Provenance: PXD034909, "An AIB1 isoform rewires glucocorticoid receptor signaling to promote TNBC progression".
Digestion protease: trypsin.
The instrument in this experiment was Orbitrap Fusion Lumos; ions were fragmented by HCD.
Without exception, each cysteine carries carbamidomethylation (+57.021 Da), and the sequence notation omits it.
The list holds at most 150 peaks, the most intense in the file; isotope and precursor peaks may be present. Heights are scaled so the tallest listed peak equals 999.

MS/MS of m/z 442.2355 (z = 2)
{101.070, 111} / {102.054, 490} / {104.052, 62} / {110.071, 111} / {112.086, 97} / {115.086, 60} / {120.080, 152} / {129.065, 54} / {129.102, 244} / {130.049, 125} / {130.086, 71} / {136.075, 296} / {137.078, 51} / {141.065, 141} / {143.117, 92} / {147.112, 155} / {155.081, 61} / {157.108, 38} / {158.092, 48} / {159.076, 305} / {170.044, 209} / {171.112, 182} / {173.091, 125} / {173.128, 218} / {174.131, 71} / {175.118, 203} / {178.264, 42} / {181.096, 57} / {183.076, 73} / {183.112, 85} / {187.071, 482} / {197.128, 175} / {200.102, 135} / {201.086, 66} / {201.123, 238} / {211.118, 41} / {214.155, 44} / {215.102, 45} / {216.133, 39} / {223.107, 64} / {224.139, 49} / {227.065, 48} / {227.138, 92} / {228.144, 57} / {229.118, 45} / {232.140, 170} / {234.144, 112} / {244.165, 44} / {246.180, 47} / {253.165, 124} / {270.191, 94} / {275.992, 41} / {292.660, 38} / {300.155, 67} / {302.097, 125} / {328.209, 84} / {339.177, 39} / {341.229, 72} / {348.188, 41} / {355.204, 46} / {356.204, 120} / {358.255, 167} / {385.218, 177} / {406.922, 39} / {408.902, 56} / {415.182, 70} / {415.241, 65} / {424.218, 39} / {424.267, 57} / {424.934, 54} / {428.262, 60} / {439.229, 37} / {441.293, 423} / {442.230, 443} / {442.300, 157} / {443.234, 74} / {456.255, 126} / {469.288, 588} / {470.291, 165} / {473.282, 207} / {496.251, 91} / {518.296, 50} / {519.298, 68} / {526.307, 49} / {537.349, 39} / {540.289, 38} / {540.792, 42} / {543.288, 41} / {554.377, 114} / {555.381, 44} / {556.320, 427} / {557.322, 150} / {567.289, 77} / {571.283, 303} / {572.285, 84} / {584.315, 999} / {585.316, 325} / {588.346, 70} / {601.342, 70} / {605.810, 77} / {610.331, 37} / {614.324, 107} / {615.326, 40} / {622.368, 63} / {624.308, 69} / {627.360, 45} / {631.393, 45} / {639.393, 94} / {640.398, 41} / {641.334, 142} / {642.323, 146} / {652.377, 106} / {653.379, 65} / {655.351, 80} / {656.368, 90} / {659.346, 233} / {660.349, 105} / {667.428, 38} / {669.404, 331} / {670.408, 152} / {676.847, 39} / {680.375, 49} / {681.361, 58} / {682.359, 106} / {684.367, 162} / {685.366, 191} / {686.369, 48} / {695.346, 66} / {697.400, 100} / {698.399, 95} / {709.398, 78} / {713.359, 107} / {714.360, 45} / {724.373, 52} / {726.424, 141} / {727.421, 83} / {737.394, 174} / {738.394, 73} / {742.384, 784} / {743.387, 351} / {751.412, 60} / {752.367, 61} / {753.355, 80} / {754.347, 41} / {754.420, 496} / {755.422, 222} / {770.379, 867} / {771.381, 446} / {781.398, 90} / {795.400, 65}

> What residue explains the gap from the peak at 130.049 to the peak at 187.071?
Spacing 57.022 -> glycine (G), residue mass 57.021.

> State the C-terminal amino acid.
Arginine, written R.

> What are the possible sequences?
[Acetyl]-SGLSGPPAR (confidence 95%)

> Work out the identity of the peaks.
  175.12 y1
  584.32 y6
  292.66 y6++
  697.40 y7
  754.42 y8
  130.05 b1
  187.07 b2
  300.16 b3
  157.11 y1-H2O
  158.09 y1-NH3
  228.14 y2-H2O
  567.29 y6-NH3
  680.38 y7-NH3
  737.39 y8-NH3
  102.05 a1
  159.08 a2
  112.09 immonium R-NH3
  585.32 y6 isotope
  738.39 y8-NH3 isotope
  755.42 y8 isotope

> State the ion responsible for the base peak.
m/z 584.315, ion y6, the last 6 residues (SGPPAR), charge 1+.